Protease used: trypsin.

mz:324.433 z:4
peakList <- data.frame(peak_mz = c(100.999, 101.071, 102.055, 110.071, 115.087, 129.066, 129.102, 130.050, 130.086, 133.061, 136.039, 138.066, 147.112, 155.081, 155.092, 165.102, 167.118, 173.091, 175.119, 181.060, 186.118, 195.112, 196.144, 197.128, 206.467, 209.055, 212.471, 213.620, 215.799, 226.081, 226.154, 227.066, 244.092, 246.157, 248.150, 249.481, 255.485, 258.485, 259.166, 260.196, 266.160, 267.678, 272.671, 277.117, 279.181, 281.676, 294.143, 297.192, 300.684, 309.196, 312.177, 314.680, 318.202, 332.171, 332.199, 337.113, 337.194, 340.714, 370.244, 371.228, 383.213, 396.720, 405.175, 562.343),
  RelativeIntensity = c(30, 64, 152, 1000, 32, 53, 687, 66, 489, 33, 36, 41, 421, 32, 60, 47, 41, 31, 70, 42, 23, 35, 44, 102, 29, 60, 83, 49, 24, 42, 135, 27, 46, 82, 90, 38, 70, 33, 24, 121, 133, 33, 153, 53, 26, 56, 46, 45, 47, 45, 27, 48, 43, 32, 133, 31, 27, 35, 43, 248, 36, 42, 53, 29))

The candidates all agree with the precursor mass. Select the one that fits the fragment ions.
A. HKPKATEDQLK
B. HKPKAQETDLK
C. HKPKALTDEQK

HKPKATEDQLK, labeled A.

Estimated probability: 0.99
Explained peaks:
- imm(H), 110.071
- y_1-H2O, 129.102
- y_1-NH3, 130.086
- y_1, 147.112
- y_3-NH3, 371.228
- b_5-H2O(2+), 272.671
- imm(E), 102.055
- int KP, 226.154
- b_6(2+), 332.199
- b_2, 266.160
- y_2, 260.196
- b_2-H2O, 248.150
- b_4(2+), 246.157
- imm(Q), 101.071
- b_5(2+), 281.676
- int DQ, 244.092
- int PKA, 297.192
- y_3-H2O, 370.244
- b_7(2+), 396.720
- int AT-H2O, 155.081
- int AT, 173.091
- b_5, 562.343
- y_3-NH3(2+), 186.118